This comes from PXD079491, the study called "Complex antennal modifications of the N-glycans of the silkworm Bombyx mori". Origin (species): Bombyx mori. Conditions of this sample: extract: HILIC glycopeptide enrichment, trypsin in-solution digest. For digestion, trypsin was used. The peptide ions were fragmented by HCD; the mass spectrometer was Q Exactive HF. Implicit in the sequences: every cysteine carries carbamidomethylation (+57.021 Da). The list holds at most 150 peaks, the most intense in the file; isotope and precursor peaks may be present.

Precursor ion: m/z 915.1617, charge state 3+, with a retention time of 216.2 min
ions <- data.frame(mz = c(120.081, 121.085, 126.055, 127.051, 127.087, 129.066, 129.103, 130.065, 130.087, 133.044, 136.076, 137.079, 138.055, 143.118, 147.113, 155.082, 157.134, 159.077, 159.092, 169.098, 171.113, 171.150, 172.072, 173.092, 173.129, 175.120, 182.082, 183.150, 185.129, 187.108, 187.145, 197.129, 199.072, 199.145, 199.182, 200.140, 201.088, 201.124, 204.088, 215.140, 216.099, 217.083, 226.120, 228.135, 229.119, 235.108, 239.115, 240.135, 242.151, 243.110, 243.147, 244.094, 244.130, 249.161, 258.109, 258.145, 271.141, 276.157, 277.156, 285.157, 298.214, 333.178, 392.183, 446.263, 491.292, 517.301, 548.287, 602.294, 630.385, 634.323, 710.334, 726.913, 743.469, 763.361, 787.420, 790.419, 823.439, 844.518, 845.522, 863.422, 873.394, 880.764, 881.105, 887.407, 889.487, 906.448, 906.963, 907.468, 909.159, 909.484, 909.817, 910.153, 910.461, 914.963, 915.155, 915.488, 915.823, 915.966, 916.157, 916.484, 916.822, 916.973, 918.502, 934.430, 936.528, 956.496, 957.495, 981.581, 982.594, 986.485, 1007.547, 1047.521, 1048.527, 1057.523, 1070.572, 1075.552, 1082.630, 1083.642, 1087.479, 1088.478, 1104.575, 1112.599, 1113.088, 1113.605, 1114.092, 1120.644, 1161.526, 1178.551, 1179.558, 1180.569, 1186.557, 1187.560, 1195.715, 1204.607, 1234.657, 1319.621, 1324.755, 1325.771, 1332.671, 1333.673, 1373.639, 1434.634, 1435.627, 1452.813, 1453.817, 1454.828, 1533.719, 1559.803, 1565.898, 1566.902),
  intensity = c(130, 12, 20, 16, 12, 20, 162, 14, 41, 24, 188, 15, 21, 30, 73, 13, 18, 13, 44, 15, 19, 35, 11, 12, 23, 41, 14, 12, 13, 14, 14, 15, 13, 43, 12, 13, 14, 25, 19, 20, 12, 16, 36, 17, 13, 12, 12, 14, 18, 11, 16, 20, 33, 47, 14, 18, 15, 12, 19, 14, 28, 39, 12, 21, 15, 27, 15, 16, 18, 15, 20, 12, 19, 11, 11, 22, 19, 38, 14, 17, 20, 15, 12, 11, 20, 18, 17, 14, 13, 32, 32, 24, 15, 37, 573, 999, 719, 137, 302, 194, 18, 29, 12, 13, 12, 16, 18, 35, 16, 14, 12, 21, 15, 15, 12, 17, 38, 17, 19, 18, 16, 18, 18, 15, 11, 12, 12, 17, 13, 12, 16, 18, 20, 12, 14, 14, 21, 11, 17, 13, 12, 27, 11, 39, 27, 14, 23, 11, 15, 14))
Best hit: LYDKNENGLMLGAELTHTLLALGEK
Reliability: almost certain, 99%
Elemental formula: C121H199N31O39S; Intensity explained: 65%; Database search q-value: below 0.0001; Stretches of unproven order: L1-Y2, N7-G8, G12-A13
Explained peaks: 129.10 (y1-H2O), 130.09 (y1-NH3), 136.08 (imm Y), 137.08 (imm Y isotope), 147.11 (y1), 242.15 (internal-LGA), 249.16 (a2), 258.11 (internal-GAE), 258.15 (y2-H2O), 276.16 (y2), 277.16 (b2), 285.16 (internal-NGL), 298.21 (internal-LLA), 333.18 (y3), 392.18 (b3), 446.26 (y4), 491.29 (y9²⁺), 517.30 (y5), 630.39 (y6), 634.32 (b5), 726.91 (y14²⁺), 743.47 (y7), 763.36 (b6), 844.52 (y8), 845.52 (y8 isotope), 909.16 (p-H2O³⁺), 909.48 (p-NH3³⁺), 909.82 (p-NH3³⁺ isotope), 910.15 (p-NH3³⁺ 2nd isotope), 915.16 (p³⁺), 915.49 (p³⁺ isotope), 915.82 (p³⁺ 2nd isotope), 916.16 (p³⁺ 3rd isotope), 934.43 (b8), 981.58 (y9), 1047.52 (b9), 1048.53 (b9 isotope), 1082.63 (y10), 1083.64 (y10 isotope), 1112.60 (y21²⁺), 1161.53 (b10-NH3), 1178.55 (b10), 1179.56 (b10 isotope), 1180.57 (b10 2nd isotope), 1195.72 (y11), 1234.66 (b23²⁺), 1324.76 (y12), 1452.81 (y14), 1453.82 (y14 isotope), 1454.83 (y14 2nd isotope), 1565.90 (y15), 1566.90 (y15 isotope)